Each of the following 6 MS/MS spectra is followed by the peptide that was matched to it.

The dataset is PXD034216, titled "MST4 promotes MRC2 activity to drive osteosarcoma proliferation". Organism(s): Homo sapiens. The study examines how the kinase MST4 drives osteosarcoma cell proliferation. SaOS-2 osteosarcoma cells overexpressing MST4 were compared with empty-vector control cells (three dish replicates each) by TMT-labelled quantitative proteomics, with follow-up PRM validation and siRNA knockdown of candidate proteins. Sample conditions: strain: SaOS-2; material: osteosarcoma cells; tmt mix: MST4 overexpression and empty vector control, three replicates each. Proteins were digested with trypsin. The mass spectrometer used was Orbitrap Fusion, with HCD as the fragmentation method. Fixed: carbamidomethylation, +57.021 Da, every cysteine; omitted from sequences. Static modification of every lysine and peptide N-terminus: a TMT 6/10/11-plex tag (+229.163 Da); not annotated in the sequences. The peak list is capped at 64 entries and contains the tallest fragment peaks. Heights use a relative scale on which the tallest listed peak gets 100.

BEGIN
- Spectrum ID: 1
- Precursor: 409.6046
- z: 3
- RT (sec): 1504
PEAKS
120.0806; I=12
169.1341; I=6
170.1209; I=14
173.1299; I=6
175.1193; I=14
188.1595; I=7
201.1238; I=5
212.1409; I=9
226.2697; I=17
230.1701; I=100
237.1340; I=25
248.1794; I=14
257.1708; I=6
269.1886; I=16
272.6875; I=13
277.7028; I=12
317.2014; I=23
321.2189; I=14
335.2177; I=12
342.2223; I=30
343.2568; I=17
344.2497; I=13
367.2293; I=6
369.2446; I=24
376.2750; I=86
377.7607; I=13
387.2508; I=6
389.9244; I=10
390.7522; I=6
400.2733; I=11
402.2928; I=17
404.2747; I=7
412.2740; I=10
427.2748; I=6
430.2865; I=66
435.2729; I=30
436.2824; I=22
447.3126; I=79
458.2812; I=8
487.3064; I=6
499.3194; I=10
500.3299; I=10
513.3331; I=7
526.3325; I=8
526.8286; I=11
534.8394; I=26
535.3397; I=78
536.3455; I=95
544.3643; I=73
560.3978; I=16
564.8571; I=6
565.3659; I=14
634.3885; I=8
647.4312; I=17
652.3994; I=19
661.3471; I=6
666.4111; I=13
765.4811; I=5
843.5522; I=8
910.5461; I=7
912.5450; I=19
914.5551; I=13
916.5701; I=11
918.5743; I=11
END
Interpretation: SLPRPAK (confidence 95%)
Assignments:
mz,ion
230.1701,cleaved tag
272.6875,y3^2+
317.2014,b1
342.2223,b4^2+
376.2750,y1
390.7522,b5^2+
402.2928,a2
412.2740,b2-H2O
430.2865,b2
447.3126,y2
544.3643,y3
666.4111,b4-NH3

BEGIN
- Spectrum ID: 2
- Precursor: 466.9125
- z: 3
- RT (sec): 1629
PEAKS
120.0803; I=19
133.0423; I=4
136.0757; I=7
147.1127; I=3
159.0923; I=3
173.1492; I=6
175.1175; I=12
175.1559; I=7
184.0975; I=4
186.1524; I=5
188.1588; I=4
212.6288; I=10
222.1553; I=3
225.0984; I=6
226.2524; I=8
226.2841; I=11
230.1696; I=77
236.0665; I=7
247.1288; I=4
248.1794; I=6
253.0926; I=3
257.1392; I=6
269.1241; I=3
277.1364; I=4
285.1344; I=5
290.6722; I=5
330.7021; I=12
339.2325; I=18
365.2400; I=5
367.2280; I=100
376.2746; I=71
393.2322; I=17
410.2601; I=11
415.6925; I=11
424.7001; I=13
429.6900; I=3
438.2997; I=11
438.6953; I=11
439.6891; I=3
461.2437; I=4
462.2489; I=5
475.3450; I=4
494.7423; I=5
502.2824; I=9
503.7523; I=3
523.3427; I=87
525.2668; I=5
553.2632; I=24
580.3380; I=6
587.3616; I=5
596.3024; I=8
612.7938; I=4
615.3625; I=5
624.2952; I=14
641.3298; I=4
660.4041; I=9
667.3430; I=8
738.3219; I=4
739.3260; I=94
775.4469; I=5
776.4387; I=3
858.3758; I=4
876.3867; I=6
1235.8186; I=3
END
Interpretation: YCADHFK (confidence 99%)
Assignments:
mz,ion
120.0803,F immonium
133.0423,C(cam) immonium
136.0757,Y immonium
225.0984,int DH-CO
230.1696,cleaved tag
253.0926,int DH
257.1392,int HF-CO
285.1344,int HF
330.7021,y3^2+
365.2400,a1
376.2746,y1
393.2322,b1
429.6900,b5-H2O^2+
438.6953,b5^2+
494.7423,y6-H2O^2+
503.7523,y6^2+
523.3427,y2
525.2668,a2
553.2632,b2
596.3024,a3
624.2952,b3
660.4041,y3
739.3260,b4
858.3758,b5-H2O
876.3867,b5

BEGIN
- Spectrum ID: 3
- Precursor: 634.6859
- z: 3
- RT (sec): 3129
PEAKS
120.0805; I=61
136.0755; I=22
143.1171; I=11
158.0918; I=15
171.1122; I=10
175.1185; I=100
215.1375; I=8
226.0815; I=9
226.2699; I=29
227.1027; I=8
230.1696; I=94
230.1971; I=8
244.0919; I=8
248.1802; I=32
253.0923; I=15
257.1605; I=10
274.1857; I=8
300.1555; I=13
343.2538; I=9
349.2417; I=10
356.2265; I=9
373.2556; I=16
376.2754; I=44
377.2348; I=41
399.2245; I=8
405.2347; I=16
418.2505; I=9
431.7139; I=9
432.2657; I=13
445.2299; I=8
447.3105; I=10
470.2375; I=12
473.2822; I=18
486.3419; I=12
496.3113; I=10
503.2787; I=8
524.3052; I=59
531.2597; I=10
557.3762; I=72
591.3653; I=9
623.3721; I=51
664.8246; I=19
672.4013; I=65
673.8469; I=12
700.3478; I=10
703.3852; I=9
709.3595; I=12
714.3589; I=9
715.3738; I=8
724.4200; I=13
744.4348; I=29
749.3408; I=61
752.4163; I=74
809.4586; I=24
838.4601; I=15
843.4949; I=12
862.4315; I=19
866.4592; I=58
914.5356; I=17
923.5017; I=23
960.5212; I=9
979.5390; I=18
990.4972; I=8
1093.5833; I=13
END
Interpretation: FFVENLNHDAIVVR (confidence 99%)
Assignments:
mz,ion
120.0805,F immonium
158.0918,y1-NH3
175.1185,y1
226.0815,int EN-H2O
230.1696,cleaved tag
244.0919,int EN
253.0923,int HD
257.1605,y2-NH3
274.1857,y2
300.1555,int DAI
349.2417,a1
356.2265,y3-NH3
373.2556,y3
377.2348,b1
399.2245,int DAIV
405.2347,y7^2+
486.3419,y4
496.3113,a2
524.3052,b2
557.3762,y5
623.3721,b3
664.8246,b9-NH3^2+
672.4013,y6
700.3478,b10-NH3^2+
724.4200,a4
752.4163,b4
809.4586,y7
838.4601,a5
866.4592,b5
923.5017,y8
979.5390,b6
1093.5833,b7

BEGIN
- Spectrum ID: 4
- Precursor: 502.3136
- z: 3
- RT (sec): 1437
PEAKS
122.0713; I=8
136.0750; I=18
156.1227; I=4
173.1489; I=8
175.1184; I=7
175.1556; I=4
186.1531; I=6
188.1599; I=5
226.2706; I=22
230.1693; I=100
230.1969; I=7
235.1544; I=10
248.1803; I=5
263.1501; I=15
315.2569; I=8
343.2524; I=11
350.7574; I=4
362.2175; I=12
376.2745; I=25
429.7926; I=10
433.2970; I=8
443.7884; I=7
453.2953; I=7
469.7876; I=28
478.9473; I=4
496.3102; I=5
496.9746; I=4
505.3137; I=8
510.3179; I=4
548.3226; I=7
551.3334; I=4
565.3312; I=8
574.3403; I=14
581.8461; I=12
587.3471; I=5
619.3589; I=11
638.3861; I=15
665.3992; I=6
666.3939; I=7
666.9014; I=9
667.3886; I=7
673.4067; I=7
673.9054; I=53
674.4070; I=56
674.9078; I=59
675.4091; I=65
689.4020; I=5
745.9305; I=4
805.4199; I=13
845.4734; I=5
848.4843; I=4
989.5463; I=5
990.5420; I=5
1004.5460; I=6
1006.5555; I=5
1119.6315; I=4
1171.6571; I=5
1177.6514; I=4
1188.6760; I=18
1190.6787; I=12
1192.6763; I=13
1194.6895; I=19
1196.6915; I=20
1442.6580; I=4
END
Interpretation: LKGENEK (confidence 90%)
Assignments:
mz,ion
230.1693,cleaved tag
315.2569,a1
343.2524,b1
350.7574,b2^2+
376.2745,y1
443.7884,b4^2+
496.3102,p-H2O^3+
505.3137,y2
565.3312,b6^2+
581.8461,y6^2+
619.3589,y3
805.4199,y5

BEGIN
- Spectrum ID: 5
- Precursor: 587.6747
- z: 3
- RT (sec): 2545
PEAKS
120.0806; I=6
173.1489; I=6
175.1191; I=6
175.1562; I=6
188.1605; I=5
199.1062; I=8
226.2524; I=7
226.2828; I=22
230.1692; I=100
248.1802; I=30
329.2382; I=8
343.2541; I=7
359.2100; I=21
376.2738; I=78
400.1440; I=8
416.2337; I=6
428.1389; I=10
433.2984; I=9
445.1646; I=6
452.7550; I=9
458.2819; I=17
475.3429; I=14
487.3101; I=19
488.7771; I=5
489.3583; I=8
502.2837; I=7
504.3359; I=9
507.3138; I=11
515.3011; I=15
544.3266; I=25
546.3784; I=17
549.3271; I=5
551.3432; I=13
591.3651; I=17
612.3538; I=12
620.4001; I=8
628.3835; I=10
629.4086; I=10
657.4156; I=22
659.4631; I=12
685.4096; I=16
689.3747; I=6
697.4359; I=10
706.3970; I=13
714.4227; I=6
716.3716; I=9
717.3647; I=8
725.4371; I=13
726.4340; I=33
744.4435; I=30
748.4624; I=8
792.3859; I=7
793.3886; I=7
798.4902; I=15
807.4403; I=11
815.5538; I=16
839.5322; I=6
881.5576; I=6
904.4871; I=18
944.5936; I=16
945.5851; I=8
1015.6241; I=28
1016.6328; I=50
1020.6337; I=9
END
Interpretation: VSAGLSIPTDSQK (confidence 99%)
Assignments:
mz,ion
230.1692,cleaved tag
329.2382,b1
376.2738,y1
452.7550,y6^2+
487.3101,b3
504.3359,y2
544.3266,b4
591.3651,y3
657.4156,b5
689.3747,y4-NH3
706.3970,y4
726.4340,b6-H2O
744.4435,b6
807.4403,y5
839.5322,b7-H2O
904.4871,y6

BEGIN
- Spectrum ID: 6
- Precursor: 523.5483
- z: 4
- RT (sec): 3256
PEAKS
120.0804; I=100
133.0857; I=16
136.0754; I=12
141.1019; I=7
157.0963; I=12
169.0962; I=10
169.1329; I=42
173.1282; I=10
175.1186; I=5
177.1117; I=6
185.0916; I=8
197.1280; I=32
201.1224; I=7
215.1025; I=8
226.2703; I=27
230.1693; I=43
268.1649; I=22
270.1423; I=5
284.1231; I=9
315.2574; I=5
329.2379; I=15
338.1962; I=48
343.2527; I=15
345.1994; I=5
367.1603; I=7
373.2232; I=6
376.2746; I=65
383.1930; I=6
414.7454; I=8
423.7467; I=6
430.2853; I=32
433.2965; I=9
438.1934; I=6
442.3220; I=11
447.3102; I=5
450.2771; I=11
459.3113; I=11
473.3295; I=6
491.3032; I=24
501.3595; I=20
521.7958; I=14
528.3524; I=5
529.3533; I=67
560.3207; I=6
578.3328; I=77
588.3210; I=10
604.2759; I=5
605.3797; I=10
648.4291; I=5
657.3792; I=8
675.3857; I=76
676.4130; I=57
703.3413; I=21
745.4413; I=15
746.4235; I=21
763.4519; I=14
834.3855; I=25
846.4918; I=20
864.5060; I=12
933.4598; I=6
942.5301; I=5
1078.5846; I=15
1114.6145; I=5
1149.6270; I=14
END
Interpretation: LSVFSTVDAPVAPSDK (confidence 99%)
Assignments:
mz,ion
120.0804,F immonium
141.1019,int AP-CO
157.0963,int PS-CO
169.0962,int AP
169.1329,int PV-CO
173.1282,int TV-CO
185.0916,int PS
197.1280,int PV
201.1224,int TV
215.1025,int VD
230.1693,cleaved tag
268.1649,int APV
284.1231,int DAP
315.2574,a1
338.1962,y4^2+
343.2527,b1
376.2746,y1
383.1930,int VDAP
430.2853,b2
491.3032,y2
501.3595,a3
529.3533,b3
560.3207,y3-H2O
578.3328,y3
657.3792,y4-H2O
675.3857,y4
745.4413,b5-H2O
746.4235,y5
763.4519,b5
846.4918,b6-H2O
864.5060,b6
1078.5846,b8
1149.6270,b9